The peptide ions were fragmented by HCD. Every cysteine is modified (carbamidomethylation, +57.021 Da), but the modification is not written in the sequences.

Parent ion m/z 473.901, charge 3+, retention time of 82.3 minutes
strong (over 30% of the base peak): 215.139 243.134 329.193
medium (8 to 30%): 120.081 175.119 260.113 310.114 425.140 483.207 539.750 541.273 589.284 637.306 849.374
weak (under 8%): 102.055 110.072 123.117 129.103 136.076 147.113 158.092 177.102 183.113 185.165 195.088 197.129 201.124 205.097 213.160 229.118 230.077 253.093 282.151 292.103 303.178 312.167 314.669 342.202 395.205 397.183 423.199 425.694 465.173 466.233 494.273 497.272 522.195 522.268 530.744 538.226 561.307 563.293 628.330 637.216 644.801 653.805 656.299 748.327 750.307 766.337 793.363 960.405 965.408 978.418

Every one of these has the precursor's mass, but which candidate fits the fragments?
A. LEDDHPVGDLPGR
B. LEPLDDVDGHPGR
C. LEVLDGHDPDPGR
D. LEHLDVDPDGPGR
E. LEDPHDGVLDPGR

Answer: C
Counting the matched b and y ions gives 6 for A, 5 for B, 14 for C, 5 for D and 5 for E.

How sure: 99%
Identified fragments: y1 at 175.119, y3 at 329.193, y5 at 541.273, y6 at 656.299, y7 at 793.363, y7²⁺ at 397.183, y8²⁺ at 425.694, y9 at 965.408, y9²⁺ at 483.207, y10²⁺ at 539.750, y11²⁺ at 589.284, y12²⁺ at 653.805, b2 at 243.134, b3 at 342.202, y1-NH3 at 158.092, y3-NH3 at 312.167, y10-H2O²⁺ at 530.744, y12-H2O²⁺ at 644.801, a2 at 215.139, VL-CO internal at 185.165, GH internal at 195.088, EV-CO internal at 201.124, VL internal at 213.160, EV internal at 229.118, HD internal at 253.093, DGH internal at 310.114, LDGH internal at 423.199, DGHD internal at 425.140, HDPD internal at 465.173, imm(E) at 102.055, imm(H) at 110.072